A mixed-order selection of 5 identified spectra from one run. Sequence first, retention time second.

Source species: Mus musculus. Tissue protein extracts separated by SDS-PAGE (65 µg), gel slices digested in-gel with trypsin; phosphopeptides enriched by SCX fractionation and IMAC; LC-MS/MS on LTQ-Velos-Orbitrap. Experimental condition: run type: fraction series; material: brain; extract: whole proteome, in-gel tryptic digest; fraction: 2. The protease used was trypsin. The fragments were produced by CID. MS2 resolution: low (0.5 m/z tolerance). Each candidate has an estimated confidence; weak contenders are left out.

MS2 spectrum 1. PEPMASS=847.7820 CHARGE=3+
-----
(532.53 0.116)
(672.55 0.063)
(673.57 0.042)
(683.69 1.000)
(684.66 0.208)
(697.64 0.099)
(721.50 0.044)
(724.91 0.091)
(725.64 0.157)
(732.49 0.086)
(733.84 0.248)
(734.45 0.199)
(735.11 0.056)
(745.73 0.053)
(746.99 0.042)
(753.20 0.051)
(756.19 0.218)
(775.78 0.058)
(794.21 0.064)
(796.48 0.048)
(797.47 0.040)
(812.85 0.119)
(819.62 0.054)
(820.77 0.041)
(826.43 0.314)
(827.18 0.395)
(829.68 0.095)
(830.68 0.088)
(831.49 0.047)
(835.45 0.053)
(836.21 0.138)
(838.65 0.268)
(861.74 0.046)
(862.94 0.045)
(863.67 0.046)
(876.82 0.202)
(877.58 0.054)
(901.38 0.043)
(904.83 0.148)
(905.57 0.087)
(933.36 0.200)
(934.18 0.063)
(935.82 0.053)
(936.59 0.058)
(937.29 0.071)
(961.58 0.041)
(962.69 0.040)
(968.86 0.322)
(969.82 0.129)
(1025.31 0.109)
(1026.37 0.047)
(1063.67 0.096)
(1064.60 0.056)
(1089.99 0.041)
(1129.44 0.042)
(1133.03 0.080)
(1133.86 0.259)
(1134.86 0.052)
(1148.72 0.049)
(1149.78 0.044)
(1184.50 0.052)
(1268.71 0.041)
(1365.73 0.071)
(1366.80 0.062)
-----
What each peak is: 672.55 = y6 | 697.64 = y12^2 | 826.43 = y14^2 | 876.82 = y15^2 | 933.36 = y16^2 | 968.86 = y17^2 | 1025.31 = y18^2 | 1133.03 = y20^2 | 1148.72 = b10 | 756.19 = b13^2 | 812.85 = b14^2 | 683.69 = y18^3 or b12-NH3^2 | 1149.78 = b10 13C
Plausible peptides:
  YISEIAITTRPHQIVM(ox)PSAIER (good)
RT: 51.8 min

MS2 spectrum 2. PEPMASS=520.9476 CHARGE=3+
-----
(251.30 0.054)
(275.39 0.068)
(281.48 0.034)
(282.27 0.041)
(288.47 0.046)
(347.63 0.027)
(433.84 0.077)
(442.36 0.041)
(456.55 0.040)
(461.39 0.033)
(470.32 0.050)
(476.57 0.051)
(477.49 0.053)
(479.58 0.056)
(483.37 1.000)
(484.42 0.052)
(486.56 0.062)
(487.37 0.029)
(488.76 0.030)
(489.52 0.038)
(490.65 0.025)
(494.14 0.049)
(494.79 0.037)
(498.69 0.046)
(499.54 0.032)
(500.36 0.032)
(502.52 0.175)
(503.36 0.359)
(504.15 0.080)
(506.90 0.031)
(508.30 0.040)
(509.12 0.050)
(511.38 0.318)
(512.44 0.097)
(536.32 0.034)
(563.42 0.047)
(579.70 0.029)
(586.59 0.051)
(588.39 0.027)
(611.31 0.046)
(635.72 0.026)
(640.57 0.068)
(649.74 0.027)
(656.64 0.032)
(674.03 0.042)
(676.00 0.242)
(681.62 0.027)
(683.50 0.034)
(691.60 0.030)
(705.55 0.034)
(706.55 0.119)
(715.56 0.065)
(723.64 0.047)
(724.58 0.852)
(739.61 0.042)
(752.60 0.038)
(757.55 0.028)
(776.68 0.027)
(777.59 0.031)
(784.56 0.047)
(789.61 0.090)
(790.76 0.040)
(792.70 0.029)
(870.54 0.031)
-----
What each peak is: 503.36 = y9^2 | 676.00 = y13^2 | 724.58 = y14^2 | 483.37 = y14^3 | 870.54 = b9
Plausible peptides:
  IPEGASLAMSLTDKK (firm)
RT: 51.4 min

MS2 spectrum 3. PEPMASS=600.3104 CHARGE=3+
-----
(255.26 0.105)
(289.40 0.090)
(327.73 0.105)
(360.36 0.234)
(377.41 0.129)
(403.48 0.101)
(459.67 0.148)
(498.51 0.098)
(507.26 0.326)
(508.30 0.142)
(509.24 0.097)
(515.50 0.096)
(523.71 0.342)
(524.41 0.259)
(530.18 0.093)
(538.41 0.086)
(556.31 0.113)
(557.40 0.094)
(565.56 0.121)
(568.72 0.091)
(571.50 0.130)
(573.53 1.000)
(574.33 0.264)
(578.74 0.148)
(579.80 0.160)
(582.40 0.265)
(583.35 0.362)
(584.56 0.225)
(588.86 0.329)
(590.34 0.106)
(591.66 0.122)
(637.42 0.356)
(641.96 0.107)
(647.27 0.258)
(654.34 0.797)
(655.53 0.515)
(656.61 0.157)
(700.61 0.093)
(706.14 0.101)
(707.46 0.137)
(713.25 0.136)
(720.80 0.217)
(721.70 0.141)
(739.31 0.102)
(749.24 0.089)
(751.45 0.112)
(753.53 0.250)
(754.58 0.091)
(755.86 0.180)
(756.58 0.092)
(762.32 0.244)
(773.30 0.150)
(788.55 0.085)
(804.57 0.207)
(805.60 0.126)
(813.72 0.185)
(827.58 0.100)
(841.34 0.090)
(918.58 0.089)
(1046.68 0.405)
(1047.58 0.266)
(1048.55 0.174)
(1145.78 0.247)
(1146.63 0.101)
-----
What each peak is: 289.40 = y2 | 360.36 = y3 | 507.26 = y4 | 654.34 = y5 | 753.53 = y6 | 377.41 = y6^2 | 498.51 = y8^2 | 762.32 = y13^2 | 804.57 = b7 | 459.67 = b8^2 | 1046.68 = b9 | 523.71 = b9^2 | 1145.78 = b10 | 573.53 = b10^2 | 647.27 = b11^2 | 637.42 = y5-NH3 | 508.30 = y4 13C | 754.58 = y6 13C | 805.60 = b7 13C | 1047.58 = b9 13C | 1146.63 = b10 13C
Plausible peptides:
  YLLQNTALEVFM(ox)ANR (firm)
RT: 70.7 min

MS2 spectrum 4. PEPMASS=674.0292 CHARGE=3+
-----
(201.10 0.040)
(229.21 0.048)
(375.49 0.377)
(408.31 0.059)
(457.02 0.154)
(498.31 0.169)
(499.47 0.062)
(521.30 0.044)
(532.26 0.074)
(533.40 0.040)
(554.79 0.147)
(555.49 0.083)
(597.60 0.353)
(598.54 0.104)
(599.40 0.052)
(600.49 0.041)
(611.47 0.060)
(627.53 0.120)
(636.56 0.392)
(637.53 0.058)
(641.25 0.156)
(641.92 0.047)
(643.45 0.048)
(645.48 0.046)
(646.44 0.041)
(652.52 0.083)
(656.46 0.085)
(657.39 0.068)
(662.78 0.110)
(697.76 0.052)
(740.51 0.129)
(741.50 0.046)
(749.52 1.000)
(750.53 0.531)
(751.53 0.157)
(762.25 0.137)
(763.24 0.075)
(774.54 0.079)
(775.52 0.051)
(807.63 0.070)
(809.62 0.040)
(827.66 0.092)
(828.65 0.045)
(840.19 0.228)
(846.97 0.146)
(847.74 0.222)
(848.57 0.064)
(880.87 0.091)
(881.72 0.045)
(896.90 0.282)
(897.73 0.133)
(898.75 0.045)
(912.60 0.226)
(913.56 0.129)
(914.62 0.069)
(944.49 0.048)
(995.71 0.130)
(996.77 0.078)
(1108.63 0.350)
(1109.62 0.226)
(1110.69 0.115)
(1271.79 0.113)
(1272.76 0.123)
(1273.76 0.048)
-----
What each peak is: 408.31 = y3 | 521.30 = y4 | 652.52 = y5 | 749.52 = y6 | 375.49 = y6^2 | 912.60 = y7 | 457.02 = y7^2 | 597.60 = y10^2 | 641.25 = y11^2 | 697.76 = y12^2 | 762.25 = y13^2 | 846.97 = y15^2 | 896.90 = y16^2 | 229.21 = b2 | 627.53 = b6 | 740.51 = b7 | 827.66 = b8 | 995.71 = b10 | 1108.63 = b11 | 554.79 = b11^2 | 1271.79 = b12 | 636.56 = b12^2 | 880.87 = b16^2 | 201.10 = a2 | 498.31 = b5 or b10^2 | 828.65 = b8 13C | 913.56 = y7 13C | 996.77 = b10 13C | 1109.62 = b11 13C
Plausible peptides:
  DLVGLELSPALYPMLFNK (firm)
RT: 87.4 min

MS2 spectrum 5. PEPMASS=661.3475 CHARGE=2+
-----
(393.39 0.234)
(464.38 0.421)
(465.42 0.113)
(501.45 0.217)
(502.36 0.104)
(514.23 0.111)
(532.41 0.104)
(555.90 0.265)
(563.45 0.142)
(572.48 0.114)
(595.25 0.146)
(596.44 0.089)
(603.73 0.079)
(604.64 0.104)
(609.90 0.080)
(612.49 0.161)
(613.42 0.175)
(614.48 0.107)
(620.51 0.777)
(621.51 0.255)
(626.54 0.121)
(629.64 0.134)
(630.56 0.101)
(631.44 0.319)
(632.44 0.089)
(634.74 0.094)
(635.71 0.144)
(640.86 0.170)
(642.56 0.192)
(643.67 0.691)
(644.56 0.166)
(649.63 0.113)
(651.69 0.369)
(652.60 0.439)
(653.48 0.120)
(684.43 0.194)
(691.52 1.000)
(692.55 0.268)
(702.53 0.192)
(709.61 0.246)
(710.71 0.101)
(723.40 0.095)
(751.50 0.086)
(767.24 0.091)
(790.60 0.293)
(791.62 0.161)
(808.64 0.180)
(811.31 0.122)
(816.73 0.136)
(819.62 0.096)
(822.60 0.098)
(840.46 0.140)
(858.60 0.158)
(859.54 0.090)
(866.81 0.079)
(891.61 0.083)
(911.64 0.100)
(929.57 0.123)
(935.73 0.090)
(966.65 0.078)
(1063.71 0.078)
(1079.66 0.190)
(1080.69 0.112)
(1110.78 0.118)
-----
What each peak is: 393.39 = y3 | 464.38 = y4 | 563.45 = y5 | 620.51 = y6 | 691.52 = y7 | 790.60 = y8 | 891.61 = y9 | 532.41 = b5 | 631.44 = b6 | 702.53 = b7 | 858.60 = b9 | 929.57 = b10 | 613.42 = b6-H2O | 684.43 = b7-H2O | 911.64 = b10-H2O | 652.60 = prec-H2O^2 | 465.42 = y4 13C | 621.51 = y6 13C | 632.44 = b6 13C | 692.55 = y7 13C | 791.62 = y8 13C | 859.54 = b9 13C
Plausible peptides:
  LDDSTVAGVAFAR (good)
RT: 50.4 min